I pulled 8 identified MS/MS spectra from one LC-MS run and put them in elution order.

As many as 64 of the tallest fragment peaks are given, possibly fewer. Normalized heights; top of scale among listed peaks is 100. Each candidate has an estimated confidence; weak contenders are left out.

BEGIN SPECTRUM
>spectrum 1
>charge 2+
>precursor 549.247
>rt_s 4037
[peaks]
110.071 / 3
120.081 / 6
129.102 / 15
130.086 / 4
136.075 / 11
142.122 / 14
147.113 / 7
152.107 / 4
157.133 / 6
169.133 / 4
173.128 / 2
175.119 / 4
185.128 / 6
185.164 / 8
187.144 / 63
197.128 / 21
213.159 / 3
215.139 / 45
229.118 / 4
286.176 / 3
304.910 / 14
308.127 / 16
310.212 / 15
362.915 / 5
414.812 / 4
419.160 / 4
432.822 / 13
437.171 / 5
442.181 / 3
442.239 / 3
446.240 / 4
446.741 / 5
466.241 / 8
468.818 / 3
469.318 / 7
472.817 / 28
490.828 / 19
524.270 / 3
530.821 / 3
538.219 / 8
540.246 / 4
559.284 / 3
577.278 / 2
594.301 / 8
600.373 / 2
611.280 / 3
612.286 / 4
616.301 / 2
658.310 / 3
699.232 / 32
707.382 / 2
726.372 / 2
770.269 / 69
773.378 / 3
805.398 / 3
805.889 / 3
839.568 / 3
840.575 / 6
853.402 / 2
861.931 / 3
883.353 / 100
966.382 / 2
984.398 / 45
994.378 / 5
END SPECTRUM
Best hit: ITLAC[+58.0055]TEC[+58.0055]K
Conf.: 90%
Precursor neutral mass: 1096.479 Da
Assigned peaks: 129.102 -> y1-H2O, 130.086 -> y1-NH3, 147.113 -> y1, 157.133 -> int(LA-CO), 185.128 -> int(LA), 187.144 -> a2, 197.128 -> b2-H2O, 215.139 -> b2, 286.176 -> int(TLA), 308.127 -> y2, 310.212 -> b3-H2O, 419.160 -> y3-H2O, 437.171 -> y3, 442.181 -> y7++, 538.219 -> y4, 540.246 -> precursor-H2O++, 699.232 -> y5, 770.269 -> y6, 883.353 -> y7, 966.382 -> y8-H2O, 984.398 -> y8

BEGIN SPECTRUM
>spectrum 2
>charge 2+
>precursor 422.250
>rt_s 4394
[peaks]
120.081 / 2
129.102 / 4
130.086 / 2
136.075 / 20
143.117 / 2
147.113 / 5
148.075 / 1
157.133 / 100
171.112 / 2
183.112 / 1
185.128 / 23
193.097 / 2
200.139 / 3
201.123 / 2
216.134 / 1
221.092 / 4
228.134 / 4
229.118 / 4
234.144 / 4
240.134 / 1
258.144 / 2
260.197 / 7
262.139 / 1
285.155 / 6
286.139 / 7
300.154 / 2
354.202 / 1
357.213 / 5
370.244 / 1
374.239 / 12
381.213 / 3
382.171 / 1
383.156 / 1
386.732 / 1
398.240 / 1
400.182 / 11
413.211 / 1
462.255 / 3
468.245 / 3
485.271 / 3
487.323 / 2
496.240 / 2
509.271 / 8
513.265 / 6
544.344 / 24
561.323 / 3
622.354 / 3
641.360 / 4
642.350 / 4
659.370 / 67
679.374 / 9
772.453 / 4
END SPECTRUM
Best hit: ALDGINLK
Conf.: 99%
Precursor neutral mass: 842.485 Da
Residues the ladder does not order: none
Assigned peaks: 129.102 -> y1-H2O, 130.086 -> y1-NH3, 143.117 -> int(GI-CO), 147.113 -> y1, 157.133 -> a2, 171.112 -> int(GI), 185.128 -> b2, 200.139 -> int(IN-CO), 201.123 -> int(LD-CO), 228.134 -> int(IN), 229.118 -> int(LD), 260.197 -> y2, 285.155 -> int(GIN), 286.139 -> int(LDG), 300.154 -> b3, 357.213 -> y3-NH3, 374.239 -> y3, 386.732 -> y7++, 398.240 -> int(GINL), 400.182 -> int(DGIN), 487.323 -> y4, 544.344 -> y5, 641.360 -> y6-H2O, 642.350 -> y6-NH3, 659.370 -> y6, 679.374 -> b7-H2O, 772.453 -> y7

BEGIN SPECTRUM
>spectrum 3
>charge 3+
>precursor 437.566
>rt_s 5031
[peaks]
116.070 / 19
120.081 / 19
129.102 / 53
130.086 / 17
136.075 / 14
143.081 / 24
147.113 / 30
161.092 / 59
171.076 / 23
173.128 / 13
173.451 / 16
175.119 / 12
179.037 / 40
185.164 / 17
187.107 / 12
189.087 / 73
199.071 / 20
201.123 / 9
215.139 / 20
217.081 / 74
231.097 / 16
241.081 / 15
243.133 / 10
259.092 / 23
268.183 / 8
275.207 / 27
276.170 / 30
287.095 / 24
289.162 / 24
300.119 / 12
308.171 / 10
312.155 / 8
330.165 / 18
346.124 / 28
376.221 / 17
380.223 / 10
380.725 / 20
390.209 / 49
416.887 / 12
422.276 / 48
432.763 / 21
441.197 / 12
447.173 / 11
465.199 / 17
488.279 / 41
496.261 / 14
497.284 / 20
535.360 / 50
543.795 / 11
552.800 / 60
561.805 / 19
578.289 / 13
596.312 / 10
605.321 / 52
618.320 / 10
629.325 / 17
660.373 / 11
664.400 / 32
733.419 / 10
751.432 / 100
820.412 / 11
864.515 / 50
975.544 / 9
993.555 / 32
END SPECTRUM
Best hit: TSEELSELFKK
Conf.: 99%
Precursor neutral mass: 1309.676 Da
Residues the ladder does not order: none
Assigned peaks: 120.081 -> imm. F, 129.102 -> y1-H2O, 130.086 -> y1-NH3, 147.113 -> y1, 161.092 -> a2, 171.076 -> b2-H2O, 173.128 -> int(LS-CO), 189.087 -> b2, 199.071 -> int(SE-H2O), 201.123 -> int(LS), 215.139 -> int(EL-CO), 217.081 -> int(SE), 231.097 -> int(EE-CO), 241.081 -> int(EE-H2O), 243.133 -> int(EL), 259.092 -> int(EE), 268.183 -> y4++, 275.207 -> y2, 276.170 -> int(FK), 300.119 -> b3-H2O, 312.155 -> int(ELS-H2O), 330.165 -> int(ELS), 346.124 -> int(SEE), 376.221 -> y6++, 422.276 -> y3, 432.763 -> y7++, 447.173 -> b4, 488.279 -> y8-H2O++, 497.284 -> y8++, 535.360 -> y4, 552.800 -> y9-H2O++, 561.805 -> y9++, 596.312 -> y10-H2O++, 605.321 -> y10++, 664.400 -> y5, 733.419 -> y6-H2O, 751.432 -> y6, 864.515 -> y7, 975.544 -> y8-H2O, 993.555 -> y8

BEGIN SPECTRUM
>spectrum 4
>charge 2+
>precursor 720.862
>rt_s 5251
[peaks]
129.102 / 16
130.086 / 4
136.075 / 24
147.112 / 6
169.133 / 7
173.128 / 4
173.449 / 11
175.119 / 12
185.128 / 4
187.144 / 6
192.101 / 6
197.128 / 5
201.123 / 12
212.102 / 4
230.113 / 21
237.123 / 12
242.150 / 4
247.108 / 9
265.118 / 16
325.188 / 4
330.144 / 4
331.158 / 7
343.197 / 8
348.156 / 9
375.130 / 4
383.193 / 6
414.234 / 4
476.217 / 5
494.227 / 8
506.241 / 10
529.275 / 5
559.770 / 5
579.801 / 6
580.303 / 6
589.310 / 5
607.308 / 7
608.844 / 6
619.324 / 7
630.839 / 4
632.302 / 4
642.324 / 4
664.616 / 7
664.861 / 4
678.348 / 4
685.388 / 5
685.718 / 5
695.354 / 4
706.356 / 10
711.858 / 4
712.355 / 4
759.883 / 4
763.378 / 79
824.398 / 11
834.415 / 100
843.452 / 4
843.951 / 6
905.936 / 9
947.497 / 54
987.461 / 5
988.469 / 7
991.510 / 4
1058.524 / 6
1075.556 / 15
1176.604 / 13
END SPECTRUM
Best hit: YTTQLAGSIC[+58.0055]AVR
Conf.: 90%
Precursor neutral mass: 1439.709 Da
Assigned peaks: 136.075 -> imm. Y, 173.128 -> int(SI-CO), 175.119 -> y1, 185.128 -> int(LA), 201.123 -> int(SI), 212.102 -> int(TQ-H2O), 230.113 -> int(TQ), 237.123 -> a2, 242.150 -> int(QL), 247.108 -> b2-H2O, 265.118 -> b2, 325.188 -> int(TQL-H2O), 343.197 -> int(TQL), 348.156 -> b3-H2O, 414.234 -> int(TQLA), 476.217 -> b4-H2O, 494.227 -> b4, 506.241 -> y4, 529.275 -> y10-H2O++, 579.801 -> y11-H2O++, 580.303 -> y11-H2O++ iso1, 607.308 -> b5, 619.324 -> y5, 678.348 -> b6, 706.356 -> y6, 711.858 -> precursor-H2O++, 712.355 -> precursor-NH3++, 763.378 -> y7, 834.415 -> y8, 947.497 -> y9, 1058.524 -> y10-NH3, 1075.556 -> y10, 1176.604 -> y11

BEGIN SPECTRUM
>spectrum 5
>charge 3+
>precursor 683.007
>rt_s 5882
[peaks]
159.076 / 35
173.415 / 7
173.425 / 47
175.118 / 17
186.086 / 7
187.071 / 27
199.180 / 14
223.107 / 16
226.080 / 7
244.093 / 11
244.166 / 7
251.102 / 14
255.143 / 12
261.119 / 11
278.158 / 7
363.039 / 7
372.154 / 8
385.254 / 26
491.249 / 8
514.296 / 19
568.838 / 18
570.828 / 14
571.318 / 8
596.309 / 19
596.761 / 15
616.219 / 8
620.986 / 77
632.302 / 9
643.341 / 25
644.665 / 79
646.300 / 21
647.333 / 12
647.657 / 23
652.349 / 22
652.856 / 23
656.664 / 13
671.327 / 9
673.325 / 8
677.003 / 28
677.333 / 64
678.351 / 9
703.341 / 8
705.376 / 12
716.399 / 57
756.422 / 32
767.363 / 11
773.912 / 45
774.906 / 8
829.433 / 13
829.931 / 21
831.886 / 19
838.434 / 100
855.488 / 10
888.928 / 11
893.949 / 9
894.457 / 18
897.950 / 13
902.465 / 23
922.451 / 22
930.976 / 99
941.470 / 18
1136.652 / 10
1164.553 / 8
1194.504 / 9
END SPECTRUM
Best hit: DAGQEDKYREVLEEIPR
Conf.: 99%
Precursor neutral mass: 2045.999 Da
Residues the ladder does not order: R9-E10, I15-P16
Assigned peaks: 159.076 -> a2, 175.118 -> y1, 186.086 -> int(GQ), 187.071 -> b2, 226.080 -> b3-H2O, 244.093 -> b3, 255.143 -> y2-NH3, 372.154 -> b4, 385.254 -> y3, 514.296 -> y4, 570.828 -> y9++, 596.761 -> b10++, 616.219 -> b6, 620.986 -> y15+++, 643.341 -> y5, 644.665 -> y16+++, 646.300 -> b11++, 652.349 -> y10++, 652.856 -> y10++ iso1, 677.003 -> precursor-H2O+++, 677.333 -> precursor-NH3+++, 716.399 -> y11++, 756.422 -> y6, 767.363 -> b13++, 773.912 -> y12++, 829.433 -> y13-H2O++, 829.931 -> y13-NH3++, 831.886 -> b14++, 838.434 -> y13++, 855.488 -> y7, 893.949 -> y14-NH3++, 894.457 -> y14-NH3++ iso1, 902.465 -> y14++, 922.451 -> y15-NH3++, 930.976 -> y15++

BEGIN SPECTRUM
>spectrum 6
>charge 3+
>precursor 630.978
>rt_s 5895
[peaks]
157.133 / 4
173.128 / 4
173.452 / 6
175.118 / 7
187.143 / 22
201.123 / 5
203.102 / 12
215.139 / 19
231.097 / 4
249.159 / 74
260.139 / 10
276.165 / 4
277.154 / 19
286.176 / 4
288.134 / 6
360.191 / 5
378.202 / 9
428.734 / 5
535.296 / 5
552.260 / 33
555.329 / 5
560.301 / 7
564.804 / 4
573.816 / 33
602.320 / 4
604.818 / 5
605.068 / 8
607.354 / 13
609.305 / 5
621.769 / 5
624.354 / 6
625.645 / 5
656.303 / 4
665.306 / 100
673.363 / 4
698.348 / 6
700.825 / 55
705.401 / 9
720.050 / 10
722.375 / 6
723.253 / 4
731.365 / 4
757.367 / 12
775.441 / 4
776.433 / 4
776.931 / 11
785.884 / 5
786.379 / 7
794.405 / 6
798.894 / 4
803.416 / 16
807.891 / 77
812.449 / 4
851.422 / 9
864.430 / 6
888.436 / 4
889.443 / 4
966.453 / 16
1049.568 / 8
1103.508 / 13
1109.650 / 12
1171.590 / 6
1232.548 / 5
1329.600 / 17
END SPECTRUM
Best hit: YITLAPEHDEDFALTR
Conf.: 99%
Precursor neutral mass: 1889.912 Da
Residues the ladder does not order: F12-L14
Assigned peaks: 175.118 -> y1, 187.143 -> int(IT-CO), 215.139 -> int(IT), 249.159 -> a2, 276.165 -> y2, 277.154 -> b2, 286.176 -> int(TLA), 360.191 -> b3-H2O, 378.202 -> b3, 552.260 -> y9++, 607.354 -> y5, 656.303 -> y11-H2O++, 665.306 -> y11++, 700.825 -> y12++, 722.375 -> y6, 723.253 -> int(PEHDED), 757.367 -> y13++, 807.891 -> y14++, 851.422 -> y7, 864.430 -> y15++, 966.453 -> y8, 1103.508 -> y9, 1232.548 -> y10, 1329.600 -> y11

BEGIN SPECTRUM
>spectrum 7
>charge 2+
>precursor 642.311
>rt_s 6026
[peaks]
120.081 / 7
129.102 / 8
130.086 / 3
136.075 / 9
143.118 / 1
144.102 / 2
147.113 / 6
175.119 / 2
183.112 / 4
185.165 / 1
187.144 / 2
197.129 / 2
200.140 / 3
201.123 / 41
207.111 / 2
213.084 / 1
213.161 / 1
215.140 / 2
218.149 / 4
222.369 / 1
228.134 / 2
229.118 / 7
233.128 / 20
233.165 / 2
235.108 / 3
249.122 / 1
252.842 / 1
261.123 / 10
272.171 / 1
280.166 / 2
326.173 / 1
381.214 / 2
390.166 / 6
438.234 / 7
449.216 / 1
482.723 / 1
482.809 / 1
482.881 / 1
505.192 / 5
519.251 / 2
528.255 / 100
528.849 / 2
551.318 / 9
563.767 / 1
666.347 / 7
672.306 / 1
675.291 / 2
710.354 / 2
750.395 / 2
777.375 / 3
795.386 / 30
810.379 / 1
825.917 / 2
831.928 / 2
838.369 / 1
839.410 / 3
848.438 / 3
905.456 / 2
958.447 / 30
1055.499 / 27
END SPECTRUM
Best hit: DLPYEDLGYAK
Conf.: 99%
Precursor neutral mass: 1282.607 Da
Residues the ladder does not order: D1-L2
Assigned peaks: 129.102 -> y1-H2O, 130.086 -> y1-NH3, 136.075 -> imm. Y, 147.113 -> y1, 200.140 -> y2-H2O, 201.123 -> a2, 207.111 -> int(YA-CO), 218.149 -> y2, 229.118 -> b2, 233.128 -> int(PY-CO), 235.108 -> int(YA), 261.123 -> int(PY), 326.173 -> b3, 381.214 -> y3, 390.166 -> int(PYE), 438.234 -> y4, 505.192 -> int(PYED), 519.251 -> y9-H2O++, 528.255 -> y9++, 551.318 -> y5, 666.347 -> y6, 777.375 -> y7-H2O, 795.386 -> y7, 958.447 -> y8, 1055.499 -> y9

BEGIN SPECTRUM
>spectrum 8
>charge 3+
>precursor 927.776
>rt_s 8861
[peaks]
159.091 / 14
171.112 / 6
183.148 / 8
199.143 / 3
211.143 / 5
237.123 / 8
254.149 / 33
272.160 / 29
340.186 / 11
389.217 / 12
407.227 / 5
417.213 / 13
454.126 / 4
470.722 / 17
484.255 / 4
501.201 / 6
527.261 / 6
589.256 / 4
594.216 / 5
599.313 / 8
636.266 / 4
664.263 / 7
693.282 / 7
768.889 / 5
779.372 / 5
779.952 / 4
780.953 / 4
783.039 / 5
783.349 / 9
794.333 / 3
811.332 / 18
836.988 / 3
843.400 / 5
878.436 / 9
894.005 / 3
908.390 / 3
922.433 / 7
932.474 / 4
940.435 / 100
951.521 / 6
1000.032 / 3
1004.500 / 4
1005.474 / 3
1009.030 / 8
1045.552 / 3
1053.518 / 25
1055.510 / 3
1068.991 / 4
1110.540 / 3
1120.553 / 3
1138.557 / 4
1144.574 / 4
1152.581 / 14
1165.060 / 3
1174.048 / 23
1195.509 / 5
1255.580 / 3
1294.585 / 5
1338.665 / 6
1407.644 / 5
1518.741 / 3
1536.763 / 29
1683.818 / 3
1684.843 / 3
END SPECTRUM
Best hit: GLTYPIEC[+58.0055]YFPTWVIPEDHDVTK
Conf.: 90%
Precursor neutral mass: 2780.306 Da
Assigned peaks: 159.091 -> imm. W, 171.112 -> b2, 183.148 -> int(PI-CO), 211.143 -> int(PI), 254.149 -> b3-H2O, 272.160 -> b3, 340.186 -> int(PIE), 417.213 -> b4-H2O, 454.126 -> int(EC[+58.0055]Y), 470.722 -> y8++, 484.255 -> int(PTWV), 501.201 -> int(PIEC[+58.0055]), 527.261 -> y9++, 594.216 -> int(PEDHD), 599.313 -> y5, 664.263 -> int(PIEC[+58.0055]Y), 693.282 -> int(PEDHDV), 768.889 -> y13++, 811.332 -> int(PIEC[+58.0055]YF), 922.433 -> y8-H2O, 940.435 -> y8, 1053.518 -> y9, 1068.991 -> y17++, 1152.581 -> y10, 1174.048 -> y19++, 1255.580 -> y20++, 1338.665 -> y11, 1518.741 -> y13-H2O, 1536.763 -> y13, 1683.818 -> y14

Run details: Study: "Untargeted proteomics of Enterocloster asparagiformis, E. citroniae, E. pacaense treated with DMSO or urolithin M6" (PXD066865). Anaerobic cultures treated 4 h with 50 µM urolithin M6 or DMSO; cells pelleted, PBS-washed, sonicated in Tris/NaCl lysis buffer with protease inhibitors; soluble proteins analysed by untargeted LC-MS/MS on an Orbitrap Fusion. Sample conditions: material: cell lysate; treatment: vehicle (DMSO); time: 4 h. Digestion protease: trypsin. Analysis was carried out on Orbitrap Fusion.